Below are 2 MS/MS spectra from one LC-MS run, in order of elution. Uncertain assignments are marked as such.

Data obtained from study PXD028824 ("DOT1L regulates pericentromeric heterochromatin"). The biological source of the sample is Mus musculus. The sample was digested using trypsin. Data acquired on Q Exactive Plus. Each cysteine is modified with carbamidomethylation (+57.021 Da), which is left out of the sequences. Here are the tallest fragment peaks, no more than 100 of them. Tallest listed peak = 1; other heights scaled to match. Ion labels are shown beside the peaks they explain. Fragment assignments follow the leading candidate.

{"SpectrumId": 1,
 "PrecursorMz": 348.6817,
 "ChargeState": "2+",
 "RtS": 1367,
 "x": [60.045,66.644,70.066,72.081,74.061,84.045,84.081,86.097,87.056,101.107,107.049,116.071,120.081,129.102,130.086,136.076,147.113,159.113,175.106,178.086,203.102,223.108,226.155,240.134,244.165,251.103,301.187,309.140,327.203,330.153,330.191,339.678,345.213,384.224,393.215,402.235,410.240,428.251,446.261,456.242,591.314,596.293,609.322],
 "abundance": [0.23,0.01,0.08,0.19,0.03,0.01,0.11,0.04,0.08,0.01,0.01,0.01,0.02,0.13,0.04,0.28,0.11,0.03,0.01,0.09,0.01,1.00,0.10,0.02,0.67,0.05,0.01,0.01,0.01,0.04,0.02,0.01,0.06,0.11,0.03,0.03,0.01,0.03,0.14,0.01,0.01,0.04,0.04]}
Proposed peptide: no confident match

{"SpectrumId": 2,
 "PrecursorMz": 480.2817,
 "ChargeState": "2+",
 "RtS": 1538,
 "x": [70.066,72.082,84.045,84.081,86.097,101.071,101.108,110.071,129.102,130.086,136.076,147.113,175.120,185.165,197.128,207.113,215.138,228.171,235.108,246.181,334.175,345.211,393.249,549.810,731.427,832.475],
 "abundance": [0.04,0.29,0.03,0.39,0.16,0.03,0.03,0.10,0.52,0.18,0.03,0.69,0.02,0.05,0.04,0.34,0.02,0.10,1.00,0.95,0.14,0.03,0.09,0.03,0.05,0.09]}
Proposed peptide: unassigned